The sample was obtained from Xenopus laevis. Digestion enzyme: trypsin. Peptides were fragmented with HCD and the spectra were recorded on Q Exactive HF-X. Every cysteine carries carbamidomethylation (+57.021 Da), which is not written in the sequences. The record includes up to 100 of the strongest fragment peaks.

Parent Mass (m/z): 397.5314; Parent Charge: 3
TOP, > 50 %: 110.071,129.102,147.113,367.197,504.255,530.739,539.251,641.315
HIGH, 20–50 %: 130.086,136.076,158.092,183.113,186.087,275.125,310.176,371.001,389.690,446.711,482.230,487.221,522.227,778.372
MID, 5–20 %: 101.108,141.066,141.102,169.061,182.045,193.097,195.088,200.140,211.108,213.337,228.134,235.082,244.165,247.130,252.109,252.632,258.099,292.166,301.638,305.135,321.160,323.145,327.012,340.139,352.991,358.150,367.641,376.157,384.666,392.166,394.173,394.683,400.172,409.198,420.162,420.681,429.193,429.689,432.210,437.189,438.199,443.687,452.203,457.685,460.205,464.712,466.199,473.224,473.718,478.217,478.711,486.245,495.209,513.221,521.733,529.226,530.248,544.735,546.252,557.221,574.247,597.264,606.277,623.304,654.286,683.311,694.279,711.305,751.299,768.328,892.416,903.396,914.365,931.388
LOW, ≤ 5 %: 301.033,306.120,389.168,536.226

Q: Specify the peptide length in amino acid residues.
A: A total of 10 residues.

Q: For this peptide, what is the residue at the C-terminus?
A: Lysine, i.e. K.

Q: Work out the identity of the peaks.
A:
  147.11 y1
  310.18 y2
  367.20 y3
  504.26 y4
  252.63 y4^2
  641.32 y5
  321.16 y5^2
  778.37 y6
  389.69 y6^2
  892.42 y7
  446.71 y7^2
  482.23 y8^2
  539.25 y9^2
  228.13 b2
  129.10 y1-H2O
  130.09 y1-NH3
  292.17 y2-H2O
  486.25 y4-H2O
  438.20 y7-NH3^2
  473.72 y8-NH3^2
  530.74 y9-NH3^2
  211.11 b2-NH3
  200.14 a2
  158.09 internal NA-CO
  186.09 internal NA
  195.09 internal HG
  247.13 internal HH-CO
  252.11 internal NH
  275.13 internal HH
  323.15 internal ANH
  358.15 internal HGY
  389.17 internal NHH
  437.19 internal NANH
  460.21 internal ANHH
  495.21 internal HHGY
  101.11 immonium K
  110.07 immonium H
  136.08 immonium Y

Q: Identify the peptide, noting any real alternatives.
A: INANHHHGYK
Probability correct: 0.99

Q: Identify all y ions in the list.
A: y1, y2, y3, y4, y5, y6, y7, y8 and y9.